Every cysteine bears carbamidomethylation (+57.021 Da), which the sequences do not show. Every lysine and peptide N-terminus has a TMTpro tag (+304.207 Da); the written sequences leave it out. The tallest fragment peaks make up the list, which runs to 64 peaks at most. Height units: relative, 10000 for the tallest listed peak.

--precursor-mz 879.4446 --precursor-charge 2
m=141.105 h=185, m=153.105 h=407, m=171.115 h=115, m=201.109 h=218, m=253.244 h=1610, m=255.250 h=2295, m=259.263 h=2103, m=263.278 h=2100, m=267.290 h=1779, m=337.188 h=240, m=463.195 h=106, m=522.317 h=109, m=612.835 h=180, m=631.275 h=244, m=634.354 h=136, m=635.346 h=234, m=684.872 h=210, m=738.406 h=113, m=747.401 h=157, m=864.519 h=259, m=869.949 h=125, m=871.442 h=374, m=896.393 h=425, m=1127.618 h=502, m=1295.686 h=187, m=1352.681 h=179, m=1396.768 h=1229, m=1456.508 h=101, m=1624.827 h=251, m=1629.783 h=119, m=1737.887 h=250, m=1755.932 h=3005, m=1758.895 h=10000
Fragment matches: b11+ 1396.768 | b8+ 1127.618 | b13+ 1624.827 | y6+ 631.275 | b10+ 1295.686 | b9++ 612.835 | b12++ 747.401 | b12-H2O++ 738.406
Shortlist:
1) GREPSPAQPATPMD: fairly high
PTMs: only the fixed ones
Formula: C68[13C]7H121N19[15N]2O25S
Theoretical neutral mass: 1756.8739 Da
Share of listed intensity explained: 10%
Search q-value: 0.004
Cleavage: one end was not made by the enzyme
Stretches of unproven order: G1-Q8

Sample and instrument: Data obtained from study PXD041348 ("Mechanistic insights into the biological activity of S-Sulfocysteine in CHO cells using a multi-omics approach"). Derived from Cricetulus griseus. Conditions of this sample: run type: fraction series; strain: CHO-K1 GS; material: cells; extract: tryptic peptides, high pH reversed-phase fraction; fraction: fraction 1. Enzymatic digestion was performed using trypsin. Source instrument: timsTOF Pro.